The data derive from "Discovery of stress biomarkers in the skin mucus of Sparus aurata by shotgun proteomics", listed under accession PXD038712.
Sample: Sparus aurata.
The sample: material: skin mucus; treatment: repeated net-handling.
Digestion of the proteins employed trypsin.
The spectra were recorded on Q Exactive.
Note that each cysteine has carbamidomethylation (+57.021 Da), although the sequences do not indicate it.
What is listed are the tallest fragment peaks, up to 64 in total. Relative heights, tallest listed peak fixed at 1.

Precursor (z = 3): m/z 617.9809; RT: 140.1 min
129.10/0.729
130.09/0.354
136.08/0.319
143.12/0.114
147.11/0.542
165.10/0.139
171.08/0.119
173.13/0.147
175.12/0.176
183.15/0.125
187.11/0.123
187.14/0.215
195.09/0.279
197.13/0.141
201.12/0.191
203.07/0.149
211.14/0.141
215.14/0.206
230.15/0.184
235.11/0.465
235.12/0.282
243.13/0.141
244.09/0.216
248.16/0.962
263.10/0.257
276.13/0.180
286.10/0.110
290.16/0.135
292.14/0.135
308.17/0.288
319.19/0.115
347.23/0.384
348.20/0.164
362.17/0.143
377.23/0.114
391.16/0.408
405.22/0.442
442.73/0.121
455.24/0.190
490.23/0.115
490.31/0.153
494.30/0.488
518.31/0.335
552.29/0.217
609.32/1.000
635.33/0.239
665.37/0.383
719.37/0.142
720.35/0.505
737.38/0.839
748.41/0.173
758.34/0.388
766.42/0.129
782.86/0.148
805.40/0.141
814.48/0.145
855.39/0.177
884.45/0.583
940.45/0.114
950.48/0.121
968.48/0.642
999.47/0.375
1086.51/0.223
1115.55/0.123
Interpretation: LPHGIFTSDFQDFVTK, near certain
Modifications: none
Chemical formula: C87H126N20O25
Monoisotopic mass: 1850.9203 Da
Share of listed intensity explained: 81%
Backbone bonds with an ion: 14 of 15
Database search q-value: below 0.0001
Observed mass: 1850.921 Da
Residues the ladder does not order: L1-P2
Fragment matches: 147.11 (y1) | 248.16 (y2) | 347.23 (y3) | 494.30 (y4) | 609.32 (y5) | 737.38 (y6) | 884.45 (y7) | 442.73 (y7^2) | 999.47 (y8) | 1086.51 (y9) | 211.14 (b2) | 348.20 (b3) | 405.22 (b4) | 518.31 (b5) | 665.37 (b6) | 766.42 (b7) | 968.48 (b9) | 1115.55 (b10) | 129.10 (y1-H2O) | 130.09 (y1-NH3) | 230.15 (y2-H2O) | 719.37 (y6-H2O) | 720.35 (y6-NH3) | 748.41 (b7-H2O) | 950.48 (b9-H2O) | 183.15 (a2) | 377.23 (a4) | 490.31 (a5) | 173.13 (internal VT-CO) | 195.09 (internal HG) | 201.12 (internal VT) | 203.07 (internal SD) | 235.11 (internal DF-CO) | 235.12 (internal PH) | 244.09 (internal QD) | 263.10 (internal DF) | 276.13 (internal FQ) | 292.14 (internal PHG) | 308.17 (internal HGI) | 362.17 (internal DFV) | 391.16 (internal DFQ) | 455.24 (internal HGIF) | 490.23 (internal QDFV) | 552.29 (internal PHGIF)